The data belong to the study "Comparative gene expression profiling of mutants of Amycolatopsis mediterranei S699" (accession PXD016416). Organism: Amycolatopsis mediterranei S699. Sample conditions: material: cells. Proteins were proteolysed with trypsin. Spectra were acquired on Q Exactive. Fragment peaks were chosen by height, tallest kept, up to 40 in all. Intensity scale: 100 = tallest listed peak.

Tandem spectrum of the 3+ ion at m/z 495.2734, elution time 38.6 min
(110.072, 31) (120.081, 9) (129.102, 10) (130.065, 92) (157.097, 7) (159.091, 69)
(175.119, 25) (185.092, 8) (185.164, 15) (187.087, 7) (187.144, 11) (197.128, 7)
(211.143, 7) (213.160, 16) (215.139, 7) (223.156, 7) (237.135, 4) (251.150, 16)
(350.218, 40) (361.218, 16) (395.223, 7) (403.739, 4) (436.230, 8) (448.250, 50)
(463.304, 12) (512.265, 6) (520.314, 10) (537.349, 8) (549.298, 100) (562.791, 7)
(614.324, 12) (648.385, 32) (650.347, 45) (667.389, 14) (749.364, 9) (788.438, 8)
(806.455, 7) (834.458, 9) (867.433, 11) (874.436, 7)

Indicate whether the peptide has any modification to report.
No reportable modification.

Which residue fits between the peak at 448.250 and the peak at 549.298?
The gap is 101.048, which matches threonine (T), residue mass 101.048.

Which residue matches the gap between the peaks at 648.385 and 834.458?
The gap comes to 186.073. The residue that fits is tryptophan (W), residue mass 186.079.

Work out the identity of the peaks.
y5 (549.298) | immonium W (159.091) | y4 (448.250) | y6 (650.347) | b3 (350.218) | b6 (648.385) | immonium H (110.072) | y1 (175.119) | internal-HL (251.150) | y3 (361.218) | b2 (213.160) | a2 (185.164) | b4 (463.304) | b7 (834.458) | internal-HLGQ (436.230) | internal-HL-CO (223.156) | internal-VH (237.135)

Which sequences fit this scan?
IVHLGQWTTSSVR - near certain

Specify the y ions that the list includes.
y1, y3, y4, y5 and y6.